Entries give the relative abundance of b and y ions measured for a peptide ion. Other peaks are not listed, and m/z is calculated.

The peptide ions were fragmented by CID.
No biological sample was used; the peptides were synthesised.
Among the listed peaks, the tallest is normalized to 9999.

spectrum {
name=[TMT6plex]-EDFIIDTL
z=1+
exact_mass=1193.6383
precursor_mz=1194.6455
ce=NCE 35
(359.213 200) (b1)
(474.240 2199) (b2)
(621.308 2099) (b3)
(734.392 3601) (b4)
(847.476 3000) (b5)
(962.503 9999) (b6)
(1063.551 2400) (b7)
}

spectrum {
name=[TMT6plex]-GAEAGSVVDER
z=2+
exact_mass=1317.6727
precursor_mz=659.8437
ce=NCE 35
(287.192 800) (b1)
(304.162 7499) (y2)
(358.229 300) (b2)
(419.188 100) (y3)
(487.271 1400) (b3)
(558.308 600) (b4)
(615.330 400) (b5)
(617.325 100) (y5)
(702.362 800) (b6)
(704.357 100) (y6)
(761.379 400) (y7)
(801.430 1300) (b7)
(832.416 1200) (y8)
(900.499 1300) (b8)
(961.458 300) (y9)
(1015.526 9999) (b9)
(1032.496 200) (y10)
(1144.568 1200) (b10)
}

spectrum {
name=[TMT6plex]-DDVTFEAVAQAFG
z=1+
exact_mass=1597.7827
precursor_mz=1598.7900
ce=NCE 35
(460.224 600) (b2)
(559.292 700) (b3)
(660.340 1000) (b4)
(807.409 1800) (b5)
(936.451 6201) (b6)
(1007.488 8398) (b7)
(1106.557 9999) (b8)
(1177.594 6601) (b9)
(1305.652 7597) (b10)
(1376.690 7900) (b11)
(1523.758 5400) (b12)
}

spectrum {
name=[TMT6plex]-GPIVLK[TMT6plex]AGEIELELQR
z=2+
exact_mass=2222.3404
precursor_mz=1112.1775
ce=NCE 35
(384.244 303) (b2)
(416.262 2727) (y3)
(497.328 4545) (b3)
(515.282 303) (y8²⁺)
(545.304 1817) (y4)
(596.397 6362) (b4)
(597.902 909) (b8²⁺)
(658.388 5151) (y5)
(662.424 3029) (b9²⁺)
(709.481 3940) (b5)
(718.966 2424) (b10²⁺)
(757.941 1515) (y11²⁺)
(783.487 6362) (b11²⁺)
(787.431 2424) (y6)
(814.483 3029) (y12²⁺)
(840.029 4848) (b12²⁺)
(864.017 2727) (y13²⁺)
(900.515 6664) (y7)
(904.550 9394) (b13²⁺)
(920.559 606) (y14²⁺)
(961.092 5151) (b14²⁺)
(969.085 6967) (y15²⁺)
(1025.122 6059) (b15²⁺)
(1029.557 3332) (y8)
(1066.739 9696) (b6)
(1086.579 8485) (y9)
(1137.776 4545) (b7)
(1157.616 9999) (y10)
(1194.797 1817) (b8)
(1323.840 6059) (b9)
(1436.924 3029) (b10)
(1514.874 6664) (y11)
(1565.967 4848) (b11)
(1627.958 6059) (y12)
(1679.051 1212) (b12)
(1727.026 2424) (y13)
(1808.093 3332) (b13)
(1921.177 606) (b14)
(1937.163 2121) (y15)
}

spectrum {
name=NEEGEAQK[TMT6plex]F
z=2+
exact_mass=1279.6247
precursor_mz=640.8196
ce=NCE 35
(244.093 1000) (b2)
(373.135 1200) (b3)
(426.245 100) (y5²⁺)
(430.157 300) (b4)
(454.756 300) (y6²⁺)
(519.277 1700) (y7²⁺)
(523.344 3701) (y2)
(558.280 9999) (b8²⁺)
(559.199 3300) (b5)
(583.798 400) (y8²⁺)
(630.237 1000) (b6)
(651.403 2800) (y3)
(722.440 3300) (y4)
(758.295 1300) (b7)
(851.482 500) (y5)
(908.504 2400) (y6)
(1037.547 1100) (y7)
}

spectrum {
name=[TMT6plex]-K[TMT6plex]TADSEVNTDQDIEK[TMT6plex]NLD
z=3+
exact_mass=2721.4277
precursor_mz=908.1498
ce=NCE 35
(437.774 4101) (b4²⁺)
(545.811 3590) (b6²⁺)
(587.428 1795) (b1)
(595.345 2564) (b7²⁺)
(652.367 3077) (b8²⁺)
(688.476 513) (b2)
(702.890 1538) (b9²⁺)
(718.430 2564) (y4)
(759.513 1025) (b3)
(760.404 8973) (b10²⁺)
(767.383 513) (y11²⁺)
(816.918 1538) (y12²⁺)
(824.433 2819) (b11²⁺)
(847.472 3077) (y5)
(874.540 5638) (b4)
(881.439 769) (y13²⁺)
(881.947 9999) (b12²⁺)
(924.955 513) (y14²⁺)
(938.489 2819) (b13²⁺)
(960.556 2564) (y6)
(961.572 1025) (b5)
(1003.010 1795) (b14²⁺)
(1075.583 1795) (y7)
(1090.615 1025) (b6)
(1181.639 513) (b15²⁺)
(1189.683 1538) (b7)
(1203.642 1538) (y8)
(1238.660 769) (b16²⁺)
(1303.726 769) (b8)
(1318.669 769) (y9)
(1419.716 513) (y10)
(1519.800 256) (b10)
(1533.759 769) (y11)
(1848.902 513) (y14)
}

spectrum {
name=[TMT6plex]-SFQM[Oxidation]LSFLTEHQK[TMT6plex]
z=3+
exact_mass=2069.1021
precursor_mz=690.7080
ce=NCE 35
(321.200 4284) (y3²⁺)
(376.276 5712) (y1)
(436.245 1428) (y5²⁺)
(492.787 1428) (y6²⁺)
(504.334 7143) (y2)
(592.329 1428) (b3)
(641.393 9999) (y3)
(739.365 2856) (b4)
(770.436 2856) (y4)
(783.895 2856) (b11²⁺)
(847.924 2856) (b12²⁺)
(871.484 5712) (y5)
(939.481 1428) (b6)
(1086.549 1428) (b7)
}

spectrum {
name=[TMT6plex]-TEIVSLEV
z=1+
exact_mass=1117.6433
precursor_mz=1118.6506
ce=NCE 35
(331.218 200) (b1)
(460.260 2700) (b2)
(573.345 3601) (b3)
(672.413 5297) (b4)
(759.445 4499) (b5)
(872.529 3899) (b6)
(1001.572 9999) (b7)
}

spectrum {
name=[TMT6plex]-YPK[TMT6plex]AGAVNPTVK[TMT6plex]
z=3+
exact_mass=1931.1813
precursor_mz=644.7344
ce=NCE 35
(337.226 400) (y4²⁺)
(376.276 1999) (y1)
(393.234 1500) (b1)
(394.247 400) (y5²⁺)
(424.276 300) (b3²⁺)
(459.794 400) (b4²⁺)
(475.344 1000) (y2)
(488.305 1200) (b5²⁺)
(507.811 200) (y8²⁺)
(523.824 3798) (b6²⁺)
(573.358 4699) (b7²⁺)
(576.392 800) (y3)
(630.379 9999) (b8²⁺)
(673.445 4599) (y4)
(678.906 400) (b9²⁺)
(721.958 200) (y10²⁺)
(729.429 900) (b10²⁺)
(770.485 6699) (y11²⁺)
(778.964 500) (b11²⁺)
(787.488 2400) (y5)
(847.544 100) (b3)
(886.556 900) (y6)
(918.581 100) (b4)
(957.593 100) (y7)
(1014.615 200) (y8)
(1046.640 300) (b6)
(1085.652 200) (y9)
(1145.708 300) (b7)
(1259.751 300) (b8)
}

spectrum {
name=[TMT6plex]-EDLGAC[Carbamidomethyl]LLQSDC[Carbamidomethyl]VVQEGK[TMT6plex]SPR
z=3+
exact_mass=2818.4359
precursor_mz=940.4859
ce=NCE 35
(359.213 1300) (b1)
(387.245 1899) (y5²⁺)
(451.766 300) (y6²⁺)
(474.240 4199) (b2)
(515.796 300) (y7²⁺)
(565.330 500) (y8²⁺)
(587.324 1600) (b3)
(644.345 1600) (b4)
(694.880 9999) (y10²⁺)
(715.382 1800) (b5)
(716.462 1100) (y4)
(752.393 700) (y11²⁺)
(773.483 1700) (y5)
(859.938 500) (y13²⁺)
(875.413 1800) (b6)
(902.526 1400) (y6)
(916.480 1899) (y14²⁺)
(973.022 300) (y15²⁺)
(988.497 2199) (b7)
(1030.584 1600) (y7)
(1053.038 1200) (y16²⁺)
(1088.556 800) (y17²⁺)
(1101.581 2199) (b8)
(1117.067 2099) (y18²⁺)
(1129.653 1600) (y8)
(1173.609 7997) (y19²⁺)
(1228.721 400) (y9)
(1229.640 1300) (b9)
(1231.122 3000) (y20²⁺)
(1274.643 600) (b19²⁺)
(1316.672 400) (b10)
(1323.169 1100) (b20²⁺)
(1388.752 400) (y10)
(1431.699 2500) (b11)
(1503.779 400) (y11)
(1590.811 700) (y12)
(1591.729 800) (b12)
(1690.798 400) (b13)
(1718.869 400) (y13)
(1789.866 300) (b14)
(1917.925 100) (b15)
}

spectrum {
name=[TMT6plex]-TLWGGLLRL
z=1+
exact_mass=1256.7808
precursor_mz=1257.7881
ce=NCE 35
(444.302 1300) (b2)
(514.371 100) (y4)
(571.393 300) (y5)
(628.414 400) (y6)
(630.381 1999) (b3)
(687.403 1400) (b4)
(744.424 2700) (b5)
(814.493 900) (y7)
(857.508 5200) (b6)
(927.577 700) (y8)
(970.592 5297) (b7)
(1126.693 9999) (b8)
}

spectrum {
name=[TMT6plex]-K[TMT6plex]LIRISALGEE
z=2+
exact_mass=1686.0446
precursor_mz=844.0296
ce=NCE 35
(447.209 200) (y4)
(518.246 100) (y5)
(541.894 200) (b5²⁺)
(550.819 300) (y10²⁺)
(585.410 1700) (b6²⁺)
(587.428 1999) (b1)
(605.278 100) (y6)
(620.929 2900) (b7²⁺)
(677.471 4299) (b8²⁺)
(700.512 1100) (b2)
(705.982 2700) (b9²⁺)
(718.362 200) (y7)
(770.503 9999) (b10²⁺)
(813.596 1600) (b3)
(874.463 1000) (y8)
(969.697 400) (b4)
(987.547 800) (y9)
(1082.781 400) (b5)
(1100.631 1700) (y10)
(1169.813 400) (b6)
(1240.851 400) (b7)
(1353.935 400) (b8)
(1410.956 200) (b9)
}